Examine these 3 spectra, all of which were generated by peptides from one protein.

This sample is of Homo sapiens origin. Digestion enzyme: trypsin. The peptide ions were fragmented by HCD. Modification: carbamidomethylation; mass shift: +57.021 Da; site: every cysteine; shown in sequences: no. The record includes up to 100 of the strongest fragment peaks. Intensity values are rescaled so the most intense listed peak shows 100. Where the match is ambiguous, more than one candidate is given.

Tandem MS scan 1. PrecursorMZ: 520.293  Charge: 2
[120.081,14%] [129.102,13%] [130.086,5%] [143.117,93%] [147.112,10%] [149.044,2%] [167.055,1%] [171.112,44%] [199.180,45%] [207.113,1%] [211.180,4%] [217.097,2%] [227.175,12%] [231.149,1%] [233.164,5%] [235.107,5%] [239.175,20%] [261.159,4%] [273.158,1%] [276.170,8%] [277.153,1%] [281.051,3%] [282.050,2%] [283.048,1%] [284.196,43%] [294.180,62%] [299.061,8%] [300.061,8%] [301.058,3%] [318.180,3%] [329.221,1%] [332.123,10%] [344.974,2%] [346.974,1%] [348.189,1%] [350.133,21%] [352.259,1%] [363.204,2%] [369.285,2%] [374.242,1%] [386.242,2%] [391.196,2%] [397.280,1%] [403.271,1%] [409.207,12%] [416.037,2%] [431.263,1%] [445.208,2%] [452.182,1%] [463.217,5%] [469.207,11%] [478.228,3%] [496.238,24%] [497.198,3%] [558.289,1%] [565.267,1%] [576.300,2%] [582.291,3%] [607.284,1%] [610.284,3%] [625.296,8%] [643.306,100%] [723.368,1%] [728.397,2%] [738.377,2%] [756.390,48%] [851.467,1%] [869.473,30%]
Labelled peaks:
147.112 → y1
294.180 → y2
409.207 → y3
496.238 → y4
643.306 → y5
756.390 → y6
869.473 → y7
171.112 → b2
284.196 → b3
397.280 → b4
129.102 → y1-H2O
130.086 → y1-NH3
276.170 → y2-H2O
277.153 → y2-NH3
391.196 → y3-H2O
478.228 → y4-H2O
625.296 → y5-H2O
738.377 → y6-H2O
851.467 → y7-H2O
728.397 → b7-H2O
143.117 → a2
369.285 → a4
199.180 → int(IL-CO)
207.113 → int(FS-CO)
217.097 → int(FS-H2O)
227.175 → int(IL)
233.164 → int(IF-CO)
235.107 → int(FS)
261.159 → int(IF)
332.123 → int(FSD-H2O)
348.189 → int(IFS)
350.133 → int(FSD)
374.242 → int(LIF)
463.217 → int(IFSD)
497.198 → int(FSDF)
120.081 → imm. F
Proposed peptide: GILIFSDFK
ID confidence: firm, 99%
Alternatives: none close

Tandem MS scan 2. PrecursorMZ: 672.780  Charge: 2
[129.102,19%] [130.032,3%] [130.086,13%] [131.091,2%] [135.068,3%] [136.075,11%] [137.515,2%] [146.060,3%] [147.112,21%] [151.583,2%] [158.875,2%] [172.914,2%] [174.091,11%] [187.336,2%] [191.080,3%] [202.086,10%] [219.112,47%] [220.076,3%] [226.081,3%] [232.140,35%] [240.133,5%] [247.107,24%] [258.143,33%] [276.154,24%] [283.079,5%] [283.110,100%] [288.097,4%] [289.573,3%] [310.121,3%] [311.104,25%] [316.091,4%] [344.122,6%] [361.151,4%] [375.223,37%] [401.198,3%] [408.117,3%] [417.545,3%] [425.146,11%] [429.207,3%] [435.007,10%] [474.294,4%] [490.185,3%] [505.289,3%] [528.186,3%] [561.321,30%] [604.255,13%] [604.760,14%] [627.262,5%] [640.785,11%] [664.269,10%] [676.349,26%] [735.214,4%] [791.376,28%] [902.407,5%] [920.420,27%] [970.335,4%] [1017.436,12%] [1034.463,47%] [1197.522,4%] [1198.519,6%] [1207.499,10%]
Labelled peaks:
147.112 → y1
276.154 → y2
375.223 → y3
474.294 → y4
561.321 → y5
676.349 → y6
791.376 → y7
920.420 → y8
1034.463 → y9
1197.522 → y10
311.104 → b2
425.146 → b3
970.335 → b8
129.102 → y1-H2O
130.086 → y1-NH3
258.143 → y2-H2O
902.407 → y8-H2O
1017.436 → y9-NH3
247.107 → b2-CH4SO
361.151 → b3-CH4SO
408.117 → b3-NH3
283.110 → a2
640.785 → prec-CH4SO++
664.269 → prec-NH3++
401.198 → int(DSVV)
136.075 → imm. Y
131.091 → y1-NH3 isotope
1198.519 → y10 isotope
Proposed peptide: M(+15.99)YNEDDSVVEK
ID confidence: firm, 99%
Alternatives: none close

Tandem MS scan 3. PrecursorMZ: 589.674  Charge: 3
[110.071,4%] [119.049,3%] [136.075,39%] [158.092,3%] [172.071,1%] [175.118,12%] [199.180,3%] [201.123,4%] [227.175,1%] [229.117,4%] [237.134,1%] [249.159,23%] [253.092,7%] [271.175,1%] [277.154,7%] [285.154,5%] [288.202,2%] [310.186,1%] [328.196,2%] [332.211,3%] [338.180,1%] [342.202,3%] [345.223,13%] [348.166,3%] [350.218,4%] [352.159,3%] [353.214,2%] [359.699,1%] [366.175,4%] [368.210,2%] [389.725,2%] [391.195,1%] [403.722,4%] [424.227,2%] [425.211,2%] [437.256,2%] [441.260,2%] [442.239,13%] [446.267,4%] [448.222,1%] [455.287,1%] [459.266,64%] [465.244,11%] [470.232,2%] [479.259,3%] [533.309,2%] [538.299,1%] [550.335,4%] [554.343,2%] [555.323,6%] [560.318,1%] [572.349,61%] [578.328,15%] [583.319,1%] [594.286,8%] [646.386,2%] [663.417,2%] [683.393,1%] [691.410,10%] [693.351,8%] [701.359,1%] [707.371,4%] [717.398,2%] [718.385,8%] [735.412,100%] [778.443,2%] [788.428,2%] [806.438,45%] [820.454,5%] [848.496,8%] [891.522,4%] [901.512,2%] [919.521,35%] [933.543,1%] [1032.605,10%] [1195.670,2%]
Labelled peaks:
175.118 → y1
288.202 → y2
345.223 → y3
459.266 → y4
572.349 → y5
735.412 → y6
368.210 → y6++
848.496 → y7
350.218 → b3
465.244 → b4
578.328 → b5
691.410 → b6
806.438 → b7
403.722 → b7++
919.521 → b8
1032.605 → b9
1195.670 → b10
158.092 → y1-NH3
271.175 → y2-NH3
328.196 → y3-NH3
442.239 → y4-NH3
555.323 → y5-NH3
718.385 → y6-NH3
359.699 → y6-NH3++
332.211 → b3-H2O
560.318 → b5-H2O
788.428 → b7-H2O
901.512 → b8-H2O
550.335 → a5
663.417 → a6
778.443 → a7
891.522 → a8
172.071 → int(NG)
199.180 → int(II-CO)
201.123 → int(DI-CO)
227.175 → int(II)
229.117 → int(DI)
237.134 → int(VH)
249.159 → int(IY-CO)
253.092 → int(HD)
277.154 → int(IY)
285.154 → int(LNG)
342.202 → int(DII)
352.159 → int(VHD)
366.175 → int(HDI)
391.195 → int(YLN)
455.287 → int(IIDL)
479.259 → int(HDII)
110.071 → imm. H
136.075 → imm. Y
Proposed peptide: LVHDIIDLIYLNGLR
ID confidence: firm, 99%
Alternatives: none close

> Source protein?
Probable tubulin polyglutamylase TTLL2 (TTLL2, Q9BWV7).

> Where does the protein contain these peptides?
GILIFSDFK (221-229), LVHDIIDLIYLNGLR (407-421), MYNEDDSVVEK (464-474).

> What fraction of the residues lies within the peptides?
Sequence coverage: 35/592 residues, 6%.